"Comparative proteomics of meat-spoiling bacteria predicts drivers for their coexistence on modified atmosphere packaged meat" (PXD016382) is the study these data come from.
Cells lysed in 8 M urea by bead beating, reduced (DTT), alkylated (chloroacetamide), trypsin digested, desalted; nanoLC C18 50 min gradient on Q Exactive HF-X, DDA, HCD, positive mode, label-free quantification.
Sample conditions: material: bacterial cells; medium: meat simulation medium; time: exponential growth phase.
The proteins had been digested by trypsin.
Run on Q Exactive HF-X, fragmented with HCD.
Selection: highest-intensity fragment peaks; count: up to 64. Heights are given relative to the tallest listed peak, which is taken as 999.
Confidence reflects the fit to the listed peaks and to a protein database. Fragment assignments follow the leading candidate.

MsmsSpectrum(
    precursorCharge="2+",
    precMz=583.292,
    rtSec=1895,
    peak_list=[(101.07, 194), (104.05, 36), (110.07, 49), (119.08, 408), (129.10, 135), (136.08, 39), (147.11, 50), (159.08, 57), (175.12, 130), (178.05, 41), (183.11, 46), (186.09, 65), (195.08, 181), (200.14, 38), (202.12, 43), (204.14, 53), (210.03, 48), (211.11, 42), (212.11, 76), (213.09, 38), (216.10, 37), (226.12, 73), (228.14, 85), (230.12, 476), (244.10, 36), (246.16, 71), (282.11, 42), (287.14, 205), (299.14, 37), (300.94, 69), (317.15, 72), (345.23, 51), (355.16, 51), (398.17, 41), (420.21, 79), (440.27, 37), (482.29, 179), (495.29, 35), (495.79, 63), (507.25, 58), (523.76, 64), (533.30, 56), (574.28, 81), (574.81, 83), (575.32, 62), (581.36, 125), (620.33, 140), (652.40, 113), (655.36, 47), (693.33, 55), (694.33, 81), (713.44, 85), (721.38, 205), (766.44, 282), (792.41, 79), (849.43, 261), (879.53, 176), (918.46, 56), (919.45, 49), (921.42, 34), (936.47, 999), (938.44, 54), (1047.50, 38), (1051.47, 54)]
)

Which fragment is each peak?
175.12 [y1 +R]; 420.21 [y3 +NM]; 620.33 [y5 +SL]; 721.38 [y6 +T]; 792.41 [y7 +A]; 849.43 [y8 +G]; 936.47 [y9 +S]; 230.12 [b2 +TQ]; 317.15 [b3 +S]; 918.46 [y9-H2O]; 919.45 [y9-NH3]; 1047.50 [y10-NH3]; 523.76 [y10-H2O 2+]; 212.11 [b2-H2O]; 213.09 [b2-NH3]; 299.14 [b3-H2O]; 202.12 [a2]; 574.28 [p-H2O 2+]; 200.14 [LN-CO internal]; 216.10 [QS internal]; 228.14 [LN internal]; 101.07 [Q immonium]

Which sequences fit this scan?
TQSGATSLNMR
Est. probability: 0.99
Next best: nothing close

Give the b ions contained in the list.
b2 and b3.

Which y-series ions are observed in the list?
y1, y3, y5, y6, y7, y8 and y9.

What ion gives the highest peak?
Identity of m/z 936.47: y9 - the last 9 residues (SGATSLNMR), charge 1+.